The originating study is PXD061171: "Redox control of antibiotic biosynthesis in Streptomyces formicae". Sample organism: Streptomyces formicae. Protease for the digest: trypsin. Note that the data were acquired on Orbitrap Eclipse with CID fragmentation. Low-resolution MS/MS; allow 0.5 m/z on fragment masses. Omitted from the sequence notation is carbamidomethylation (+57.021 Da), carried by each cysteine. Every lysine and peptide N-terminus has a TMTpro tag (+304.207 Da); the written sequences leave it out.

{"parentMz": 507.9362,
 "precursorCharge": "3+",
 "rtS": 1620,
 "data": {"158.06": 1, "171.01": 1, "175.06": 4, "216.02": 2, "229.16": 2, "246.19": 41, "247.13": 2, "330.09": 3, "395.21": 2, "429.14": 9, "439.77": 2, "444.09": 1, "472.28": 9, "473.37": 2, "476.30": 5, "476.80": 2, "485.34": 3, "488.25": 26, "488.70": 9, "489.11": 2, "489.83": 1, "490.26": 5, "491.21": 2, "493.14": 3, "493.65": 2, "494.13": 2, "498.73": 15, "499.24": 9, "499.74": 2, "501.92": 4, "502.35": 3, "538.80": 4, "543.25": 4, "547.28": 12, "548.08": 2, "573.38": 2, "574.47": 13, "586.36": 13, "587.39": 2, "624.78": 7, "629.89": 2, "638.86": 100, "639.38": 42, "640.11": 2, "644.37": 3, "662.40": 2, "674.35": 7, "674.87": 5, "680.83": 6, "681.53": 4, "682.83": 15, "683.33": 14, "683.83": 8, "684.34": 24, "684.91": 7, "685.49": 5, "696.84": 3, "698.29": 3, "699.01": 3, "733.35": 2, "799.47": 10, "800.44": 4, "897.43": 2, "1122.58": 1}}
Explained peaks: 175.06 = y1 +R; 246.19 = y2 +A; 547.28 = y5 +TAE; 662.40 = y6 +D; 733.35 = y7 +A; 488.25 = b6 2+; 538.80 = b7 2+ +T; 574.47 = b8 2+ +A; 638.86 = b9 2+ +E; 674.35 = b10 2+ +A; 229.16 = y2-NH3; 429.14 = y4-NH3; 548.08 = y5 iso1
Leading candidate: REAQADTAEAR
Posterior probability: 99%
Runners-up: -
Elemental formula: C55[13C]7H105N19[15N]2O23 | Monoisotopic mass: 1520.7868 Da | Share of listed intensity explained: 44% | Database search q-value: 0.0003 | Measured neutral mass: 1520.787 Da